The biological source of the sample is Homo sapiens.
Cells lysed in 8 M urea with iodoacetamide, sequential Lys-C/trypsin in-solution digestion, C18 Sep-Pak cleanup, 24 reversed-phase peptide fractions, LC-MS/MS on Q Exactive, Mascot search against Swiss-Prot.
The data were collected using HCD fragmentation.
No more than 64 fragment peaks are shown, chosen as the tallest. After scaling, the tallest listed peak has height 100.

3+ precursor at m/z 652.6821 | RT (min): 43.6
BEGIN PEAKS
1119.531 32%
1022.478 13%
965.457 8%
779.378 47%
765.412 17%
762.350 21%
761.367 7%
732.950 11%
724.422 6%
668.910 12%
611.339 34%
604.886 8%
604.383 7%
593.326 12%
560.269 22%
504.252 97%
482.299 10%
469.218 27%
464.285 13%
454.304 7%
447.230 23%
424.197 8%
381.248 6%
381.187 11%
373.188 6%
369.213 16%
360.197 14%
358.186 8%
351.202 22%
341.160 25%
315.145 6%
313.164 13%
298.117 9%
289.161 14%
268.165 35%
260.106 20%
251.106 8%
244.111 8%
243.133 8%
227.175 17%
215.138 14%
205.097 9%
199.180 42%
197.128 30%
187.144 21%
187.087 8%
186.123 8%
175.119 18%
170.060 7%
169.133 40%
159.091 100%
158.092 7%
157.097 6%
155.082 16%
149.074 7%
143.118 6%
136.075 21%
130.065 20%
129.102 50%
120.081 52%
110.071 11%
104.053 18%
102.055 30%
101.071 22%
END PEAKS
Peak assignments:
mz,ion
159.091,immonium W
504.252,y6
120.081,immonium F
779.378,y8
199.180,a2
169.133,int PV-CO
268.165,int PVA
611.339,int PVATLE
1119.531,y11
197.128,int PV
102.055,immonium E
469.218,int PGWQ
341.160,int PGW
447.230,y5
101.071,immonium Q
560.269,y11++
762.350,y8-NH3
187.144,int TL-CO
175.119,y1
227.175,b2
369.213,int PVAT
155.082,int PG
289.161,y3
215.138,int TL
360.197,y4
1022.478,y10
381.187,y8-H2O++
482.299,int PVATL
205.097,int FG
243.133,int LE
965.457,y9
761.367,y8-H2O
158.092,y1-NH3
315.145,int WQ
381.248,int LPVA
Call: LLPVATLEPGWQFGSAGGR (0.99)
Mods: none; Formula: C90H138N24O25; Theoretical neutral mass: 1955.0265 Da; Precursor mass error: -1.0 ppm; Share of listed intensity explained: 71%; Protein: Unconventional myosin-XVB (MYO15B, Q96JP2)